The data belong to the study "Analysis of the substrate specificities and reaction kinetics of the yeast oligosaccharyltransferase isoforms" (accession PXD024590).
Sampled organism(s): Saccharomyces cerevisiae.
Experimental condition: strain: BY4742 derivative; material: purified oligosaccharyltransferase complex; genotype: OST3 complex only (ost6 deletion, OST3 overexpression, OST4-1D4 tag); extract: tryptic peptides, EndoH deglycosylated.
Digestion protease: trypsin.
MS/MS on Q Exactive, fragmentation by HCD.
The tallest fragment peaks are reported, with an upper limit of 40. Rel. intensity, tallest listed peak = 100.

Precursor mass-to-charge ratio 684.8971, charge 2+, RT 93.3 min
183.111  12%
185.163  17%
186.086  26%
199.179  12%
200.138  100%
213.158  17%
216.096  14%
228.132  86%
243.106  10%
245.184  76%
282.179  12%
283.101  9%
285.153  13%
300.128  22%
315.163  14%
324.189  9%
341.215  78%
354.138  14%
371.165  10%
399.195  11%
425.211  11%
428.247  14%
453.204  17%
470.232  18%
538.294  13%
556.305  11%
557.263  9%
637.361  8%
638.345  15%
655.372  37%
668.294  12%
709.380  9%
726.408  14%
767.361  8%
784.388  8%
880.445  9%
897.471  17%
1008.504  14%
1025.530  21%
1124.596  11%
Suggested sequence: NLISQVANGQVLI - 99%
Monoisotopic mass: 1367.7773 Da
Mass error: +1.7 ppm
Intensity explained: 83%
Cleavages seen: 9 of 12
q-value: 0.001
Taxon: Saccharomyces cerevisiae
Neutral mass: 1367.780 Da
Peak assignments: 245.184 is y2 +LI, 228.132 is b2 +NL, 341.215 is b3 +I, 428.247 is b4 +S, 556.305 is b5 +Q, 655.372 is b6 +V, 726.408 is b7 +A, 897.471 is b9 +NG, 1025.530 is b10 +Q, 1124.596 is b11 +V, 324.189 is b3-NH3, 538.294 is b5-H2O, 637.361 is b6-H2O, 638.345 is b6-NH3, 709.380 is b7-NH3, 880.445 is b9-NH3, 1008.504 is b10-NH3, 200.138 is a2, 185.163 is int(VL-CO), 186.086 is int(AN), 213.158 is int(VL), 216.096 is int(SQ), 243.106 is int(ANG), 285.153 is int(VAN), 300.128 is int(NGQ), 315.163 is int(SQV), 371.165 is int(ANGQ), 399.195 is int(NGQV)